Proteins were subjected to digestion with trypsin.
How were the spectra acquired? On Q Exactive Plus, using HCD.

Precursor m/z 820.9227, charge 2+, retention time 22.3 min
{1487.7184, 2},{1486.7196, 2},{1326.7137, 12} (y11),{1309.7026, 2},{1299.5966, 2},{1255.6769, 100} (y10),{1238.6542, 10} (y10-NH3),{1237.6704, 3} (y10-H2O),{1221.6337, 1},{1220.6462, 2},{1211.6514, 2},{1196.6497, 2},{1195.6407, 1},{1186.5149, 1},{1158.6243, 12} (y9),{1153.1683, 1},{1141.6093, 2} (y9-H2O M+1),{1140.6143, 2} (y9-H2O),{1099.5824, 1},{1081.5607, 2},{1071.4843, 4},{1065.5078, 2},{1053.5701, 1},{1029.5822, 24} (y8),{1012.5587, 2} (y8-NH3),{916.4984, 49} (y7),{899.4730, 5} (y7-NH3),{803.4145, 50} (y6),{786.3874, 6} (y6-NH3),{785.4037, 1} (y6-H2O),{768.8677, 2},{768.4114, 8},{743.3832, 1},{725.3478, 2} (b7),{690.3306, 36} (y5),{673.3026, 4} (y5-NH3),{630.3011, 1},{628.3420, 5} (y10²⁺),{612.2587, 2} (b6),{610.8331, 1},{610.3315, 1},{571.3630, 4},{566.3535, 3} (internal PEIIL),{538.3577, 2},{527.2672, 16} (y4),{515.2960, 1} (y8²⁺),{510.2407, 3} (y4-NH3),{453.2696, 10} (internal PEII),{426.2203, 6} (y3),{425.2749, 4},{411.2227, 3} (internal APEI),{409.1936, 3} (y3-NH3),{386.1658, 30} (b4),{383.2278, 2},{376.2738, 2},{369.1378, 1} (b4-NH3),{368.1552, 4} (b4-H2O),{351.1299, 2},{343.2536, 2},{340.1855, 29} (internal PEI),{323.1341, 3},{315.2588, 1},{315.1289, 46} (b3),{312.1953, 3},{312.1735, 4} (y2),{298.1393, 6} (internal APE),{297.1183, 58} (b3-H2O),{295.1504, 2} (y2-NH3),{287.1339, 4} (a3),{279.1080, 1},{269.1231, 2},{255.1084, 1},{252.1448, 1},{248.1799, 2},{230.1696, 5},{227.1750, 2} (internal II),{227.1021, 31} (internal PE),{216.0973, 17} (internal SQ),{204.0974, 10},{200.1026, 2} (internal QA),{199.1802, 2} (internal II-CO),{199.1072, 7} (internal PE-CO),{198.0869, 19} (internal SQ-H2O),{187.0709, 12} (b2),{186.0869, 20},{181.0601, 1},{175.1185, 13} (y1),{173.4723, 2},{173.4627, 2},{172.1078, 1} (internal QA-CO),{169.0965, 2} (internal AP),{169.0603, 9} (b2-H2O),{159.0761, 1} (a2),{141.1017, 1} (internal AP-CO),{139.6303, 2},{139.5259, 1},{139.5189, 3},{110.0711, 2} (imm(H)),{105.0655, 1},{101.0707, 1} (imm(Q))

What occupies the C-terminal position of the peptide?
R = arginine.

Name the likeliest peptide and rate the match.
(+42.01)-GSQAPEIILYTNHR, 0.99

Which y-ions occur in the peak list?
y1, y2, y3, y4, y5, y6, y7, y8, y9, y10 and y11.

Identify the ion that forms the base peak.
Identity of m/z 1255.6769: y10 - the last 10 residues (PEIILYTNHR), charge 1+.

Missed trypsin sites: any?
No.